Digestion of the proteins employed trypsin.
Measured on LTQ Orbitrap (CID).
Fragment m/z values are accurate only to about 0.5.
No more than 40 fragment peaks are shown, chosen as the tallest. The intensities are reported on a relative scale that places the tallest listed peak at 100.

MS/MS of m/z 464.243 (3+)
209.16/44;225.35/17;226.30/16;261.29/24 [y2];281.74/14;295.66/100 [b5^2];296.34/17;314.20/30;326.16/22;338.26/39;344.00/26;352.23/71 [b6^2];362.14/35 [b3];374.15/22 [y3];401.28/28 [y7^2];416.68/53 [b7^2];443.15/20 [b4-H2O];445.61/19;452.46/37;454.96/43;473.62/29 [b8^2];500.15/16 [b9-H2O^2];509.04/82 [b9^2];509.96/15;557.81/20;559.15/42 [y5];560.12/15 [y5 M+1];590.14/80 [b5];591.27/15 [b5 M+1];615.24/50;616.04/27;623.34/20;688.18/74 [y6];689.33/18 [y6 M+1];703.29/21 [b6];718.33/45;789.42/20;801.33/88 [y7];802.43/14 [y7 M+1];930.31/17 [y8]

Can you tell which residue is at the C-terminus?
K = lysine.

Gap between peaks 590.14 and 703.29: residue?
The gap amounts to 113.15; the matching residue is leucine or isoleucine (L/I) at residue mass 113.08.

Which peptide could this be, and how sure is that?
HSHVEIENAINK (confidence 99%)

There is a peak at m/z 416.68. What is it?
m/z 416.68 corresponds to b7^2, i.e. the first 7 residues (HSHVEIE), charge 2+.

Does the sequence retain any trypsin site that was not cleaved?
No.

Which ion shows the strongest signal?
The signal at m/z 295.66 corresponds to b5^2, namely the first 5 residues (HSHVE), charge 2+.

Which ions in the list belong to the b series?
b3, b5, b6, b7, b8 and b9.